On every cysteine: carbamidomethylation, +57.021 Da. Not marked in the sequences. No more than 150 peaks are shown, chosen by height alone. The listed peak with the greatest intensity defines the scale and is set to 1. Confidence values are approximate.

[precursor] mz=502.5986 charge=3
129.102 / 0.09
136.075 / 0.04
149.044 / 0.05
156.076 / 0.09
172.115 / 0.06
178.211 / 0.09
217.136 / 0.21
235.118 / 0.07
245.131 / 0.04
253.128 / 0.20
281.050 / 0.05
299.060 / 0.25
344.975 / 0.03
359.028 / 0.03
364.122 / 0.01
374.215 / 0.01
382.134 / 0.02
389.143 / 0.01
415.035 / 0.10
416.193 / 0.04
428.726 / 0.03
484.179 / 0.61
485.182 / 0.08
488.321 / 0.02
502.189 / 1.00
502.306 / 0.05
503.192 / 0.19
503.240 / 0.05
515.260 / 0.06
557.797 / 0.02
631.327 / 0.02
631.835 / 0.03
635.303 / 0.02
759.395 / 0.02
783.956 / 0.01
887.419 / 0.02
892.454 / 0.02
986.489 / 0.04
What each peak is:
ion	m/z
imm. Y	136.075
y1	156.076
a2	217.136
y2-H2O	235.118
b2	245.131
y2	253.128
y3	416.193
int IFKV	488.321
y4	515.260
y10(2+)	557.797
y11(2+)	631.327
y11(2+)+i	631.835
y8	887.419
b8	892.454
y9	986.489
Best candidate: MIFKVGDTVVYPH (very strong)
PTMs: none
Formula: C71H108N16O18S
Theoretical neutral mass: 1504.7748 Da
Error: -0.6 ppm
Cleavages seen: 9 of 12
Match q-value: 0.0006
Organism: Mycolicibacterium smegmatis
Neutral mass: 1504.774 Da
Stretches of unproven order: M1-I2, G6-T8

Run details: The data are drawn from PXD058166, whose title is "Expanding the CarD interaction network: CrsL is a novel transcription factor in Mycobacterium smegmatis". Organism of origin: Mycolicibacterium smegmatis. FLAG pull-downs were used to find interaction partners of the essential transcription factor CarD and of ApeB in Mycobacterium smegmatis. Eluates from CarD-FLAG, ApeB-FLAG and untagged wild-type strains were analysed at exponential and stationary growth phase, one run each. Proteolytic enzyme: trypsin. Fragmentation: HCD; instrument: Orbitrap Fusion Lumos.